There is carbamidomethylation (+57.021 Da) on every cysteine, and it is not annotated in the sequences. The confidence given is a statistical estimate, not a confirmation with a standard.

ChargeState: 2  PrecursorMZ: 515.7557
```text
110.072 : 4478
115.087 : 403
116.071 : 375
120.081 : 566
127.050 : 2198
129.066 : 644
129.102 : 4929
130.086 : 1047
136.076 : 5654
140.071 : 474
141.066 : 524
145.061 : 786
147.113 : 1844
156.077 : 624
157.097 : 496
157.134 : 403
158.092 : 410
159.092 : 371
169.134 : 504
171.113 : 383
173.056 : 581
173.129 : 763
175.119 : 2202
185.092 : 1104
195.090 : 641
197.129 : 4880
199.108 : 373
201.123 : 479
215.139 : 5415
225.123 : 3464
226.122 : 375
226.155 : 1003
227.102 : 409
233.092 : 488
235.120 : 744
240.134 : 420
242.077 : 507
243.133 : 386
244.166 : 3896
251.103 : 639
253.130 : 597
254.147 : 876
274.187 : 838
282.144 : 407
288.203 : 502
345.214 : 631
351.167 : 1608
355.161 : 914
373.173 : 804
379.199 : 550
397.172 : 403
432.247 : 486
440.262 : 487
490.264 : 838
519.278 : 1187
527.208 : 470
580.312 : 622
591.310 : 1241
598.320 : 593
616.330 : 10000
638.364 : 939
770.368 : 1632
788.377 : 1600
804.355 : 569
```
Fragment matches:
mz,ion
147.11,y1 +K
244.17,y2 +P
345.21,y3 +T
432.25,y4 +S
519.28,y5 +S
616.33,y6 +P
788.38,y8 +GD
243.13,b2 +EL
129.10,y1-H2O
130.09,y1-NH3
226.16,y2-H2O
598.32,y6-H2O
770.37,y8-H2O
225.12,b2-H2O
282.14,b3-H2O
397.17,b4-H2O
215.14,a2
373.17,int PSST
Sequences that fit: {"ELGDPSSTPK": 0.99}
Modified residues: none; Calculated mass: 1029.4979 Da; Intensity explained: 47%; Residues whose order the peaks leave open: E1-L2, G3-D4

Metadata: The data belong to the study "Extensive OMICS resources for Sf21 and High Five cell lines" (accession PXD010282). Species listed for the study: Spodoptera frugiperda and Trichoplusia ni. Enzymatic digestion was performed using trypsin. Fragment m/z values are singly charged equivalents where a charge could be assigned, and as recorded otherwise.